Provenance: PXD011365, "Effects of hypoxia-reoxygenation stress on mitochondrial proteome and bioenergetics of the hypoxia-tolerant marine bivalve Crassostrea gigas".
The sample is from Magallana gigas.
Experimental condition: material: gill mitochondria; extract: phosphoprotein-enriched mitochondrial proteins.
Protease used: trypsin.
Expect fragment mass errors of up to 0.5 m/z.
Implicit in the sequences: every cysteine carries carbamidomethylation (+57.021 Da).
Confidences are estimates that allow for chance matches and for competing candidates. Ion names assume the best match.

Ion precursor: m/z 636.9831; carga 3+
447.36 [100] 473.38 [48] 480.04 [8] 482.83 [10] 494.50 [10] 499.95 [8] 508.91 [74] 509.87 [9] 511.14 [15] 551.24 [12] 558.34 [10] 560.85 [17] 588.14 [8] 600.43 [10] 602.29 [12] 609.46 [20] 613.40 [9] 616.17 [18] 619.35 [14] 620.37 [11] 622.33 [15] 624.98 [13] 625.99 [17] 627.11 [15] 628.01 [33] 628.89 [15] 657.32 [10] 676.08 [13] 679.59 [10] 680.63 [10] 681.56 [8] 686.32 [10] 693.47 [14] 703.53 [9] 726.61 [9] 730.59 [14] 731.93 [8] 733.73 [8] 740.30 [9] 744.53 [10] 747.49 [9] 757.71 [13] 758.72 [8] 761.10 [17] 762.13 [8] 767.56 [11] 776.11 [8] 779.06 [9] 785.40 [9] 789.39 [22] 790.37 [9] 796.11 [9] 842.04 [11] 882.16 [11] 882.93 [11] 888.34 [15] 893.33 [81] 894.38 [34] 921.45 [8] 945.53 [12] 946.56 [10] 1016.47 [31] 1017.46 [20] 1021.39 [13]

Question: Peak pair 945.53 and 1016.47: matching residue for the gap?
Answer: With a residue mass of 71.04, alanine (A) matches the gap of 70.94.

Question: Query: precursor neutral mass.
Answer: 1907.927 Da, from (m/z − 1.00728) × 3.

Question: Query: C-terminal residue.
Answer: K = lysine.

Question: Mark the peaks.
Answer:
mz,ion
447.36,y(7)++
473.38,b(9)++
482.83,y(8)++
508.91,b(10)++
511.14,y(9)++
560.85,y(10)++
616.17,y(5)-NH3+
703.53,b(13)++
767.56,b(14)++
789.39,b(7)+
790.37,b(7)+ isotope
888.34,b(8)+ or y(16)-H2O++
893.33,y(7)+
894.38,y(7)+ isotope
945.53,b(9)+
1016.47,b(10)+
1017.46,b(10)+ isotope
1021.39,y(9)+

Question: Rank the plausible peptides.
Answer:
#1 DGFKDLIVGAPYEQDNK (confidence 99%)

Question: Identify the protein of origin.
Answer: Integrin alpha first immunoglubulin-like domain-containing protein (A0A8W8MF58), residues 386 to 402; it is shared, with other genes numbering 1.

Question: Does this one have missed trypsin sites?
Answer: Total missed: 1 (after K4).

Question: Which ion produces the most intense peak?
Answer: Ion: y(7)++. m/z: 447.36. Corresponds to the last 7 residues (PYEQDNK), charge 2+.